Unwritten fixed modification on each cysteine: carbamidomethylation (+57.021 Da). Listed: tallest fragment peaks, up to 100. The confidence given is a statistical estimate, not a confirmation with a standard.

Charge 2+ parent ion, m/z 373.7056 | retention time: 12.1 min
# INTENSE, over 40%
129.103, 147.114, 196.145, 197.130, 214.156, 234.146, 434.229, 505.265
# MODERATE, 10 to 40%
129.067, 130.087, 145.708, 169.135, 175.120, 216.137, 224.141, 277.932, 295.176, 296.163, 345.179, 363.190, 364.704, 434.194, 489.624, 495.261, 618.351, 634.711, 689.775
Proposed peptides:
#1 QIAAESK [high]
Mods: none
Formula: C31H55N9O12
Monoisotopic mass: 745.3970 Da
Intensity explained: 67%
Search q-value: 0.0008
Source protein: Gastrula zinc finger protein xFG20-1-like isoform X2 (LOC113505463, A0A7E5WUL1)
Protein's organism: Trichoplusia ni
Neutral mass: 745.397 Da
Peak annotations: [(129.103, "y1-H2O"), (130.087, "y1-NH3"), (147.114, "y1"), (214.156, "a2"), (216.137, "y2-H2O"), (224.141, "b2-H2O"), (234.146, "y2"), (295.176, "b3-H2O"), (296.163, "b3-NH3"), (345.179, "y3-H2O"), (363.190, "y3"), (364.704, "p-H2O++"), (434.229, "y4"), (495.261, "b5-H2O"), (505.265, "y5"), (618.351, "y6")]

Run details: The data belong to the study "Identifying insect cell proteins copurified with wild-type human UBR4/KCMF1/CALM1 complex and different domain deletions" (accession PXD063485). The origin of the sample is Trichoplusia ni. Recorded for this sample: strain: High Five cells; material: purified recombinant human UBR4/KCMF1/CALM1 complex with copurified insect proteins; extract: HisTrap affinity and size-exclusion purification. Proteolytic enzyme: trypsin. Instrument: Orbitrap Exploris 480, HCD.